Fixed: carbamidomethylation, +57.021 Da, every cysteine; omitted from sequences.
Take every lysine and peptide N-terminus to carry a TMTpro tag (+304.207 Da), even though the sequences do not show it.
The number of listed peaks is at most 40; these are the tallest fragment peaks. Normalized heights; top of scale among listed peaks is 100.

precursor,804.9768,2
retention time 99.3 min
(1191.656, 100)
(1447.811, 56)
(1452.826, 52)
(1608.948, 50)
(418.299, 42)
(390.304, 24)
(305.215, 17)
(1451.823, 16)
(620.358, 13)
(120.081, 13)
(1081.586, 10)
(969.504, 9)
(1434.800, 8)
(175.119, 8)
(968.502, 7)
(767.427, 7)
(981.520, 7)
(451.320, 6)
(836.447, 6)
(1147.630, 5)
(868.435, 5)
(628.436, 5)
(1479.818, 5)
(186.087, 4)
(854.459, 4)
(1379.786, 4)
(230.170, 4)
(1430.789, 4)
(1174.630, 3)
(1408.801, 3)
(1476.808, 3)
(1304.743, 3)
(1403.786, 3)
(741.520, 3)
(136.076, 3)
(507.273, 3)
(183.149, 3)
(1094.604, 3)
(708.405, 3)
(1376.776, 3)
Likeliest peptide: IPILCTFLTAR - secure, 99%
Formula: C68[13C]7H126N16[15N]2O18S
Calculated mass: 1607.9394 Da
Precursor error: -0.2 ppm
Bond coverage: 6 of 10
Protein: Neurochondrin (Ncdn, O35095)
Location: 130-140
Organism: Rattus norvegicus
Neutral mass: 1607.939 Da
Stretches of unproven order: T6-A10
Peak labels:
(1191.656, 100) [y10+]
(1447.811, 56) [none]
(1452.826, 52) [none]
(1608.948, 50) [parent+]
(418.299, 42) [b1+]
(390.304, 24) [a1+]
(305.215, 17) [cleaved tag]
(1451.823, 16) [none]
(620.358, 13) [none]
(120.081, 13) [imm. F]
(1081.586, 10) [none]
(969.504, 9) [none]
(1434.800, 8) [none]
(175.119, 8) [y1+]
(968.502, 7) [none]
(767.427, 7) [none]
(981.520, 7) [y8+]
(451.320, 6) [none]
(836.447, 6) [none]
(1147.630, 5) [none]
(868.435, 5) [y7+]
(628.436, 5) [b3+]
(1479.818, 5) [none]
(186.087, 4) [none]
(854.459, 4) [none]
(1379.786, 4) [none]
(230.170, 4) [none]
(1430.789, 4) [none]
(1174.630, 3) [y10-NH3+]
(1408.801, 3) [none]
(1476.808, 3) [none]
(1304.743, 3) [none]
(1403.786, 3) [none]
(741.520, 3) [b4+]
(136.076, 3) [none]
(507.273, 3) [none]
(183.149, 3) [none]
(1094.604, 3) [y9+]
(708.405, 3) [y6+]
(1376.776, 3) [none]

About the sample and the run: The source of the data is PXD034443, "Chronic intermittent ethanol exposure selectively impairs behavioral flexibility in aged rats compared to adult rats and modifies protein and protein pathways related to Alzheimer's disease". Organism of origin: Rattus norvegicus. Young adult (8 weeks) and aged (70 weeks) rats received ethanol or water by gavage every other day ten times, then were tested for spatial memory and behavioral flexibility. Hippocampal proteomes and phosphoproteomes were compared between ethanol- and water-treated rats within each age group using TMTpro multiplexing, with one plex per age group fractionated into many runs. Sample details: material: hippocampus; time: young adult (8 weeks old at start); tmt mix: ethanol gavage and water gavage rats; fraction: 13. The protease here was trypsin. Instrument of acquisition: Q Exactive HF.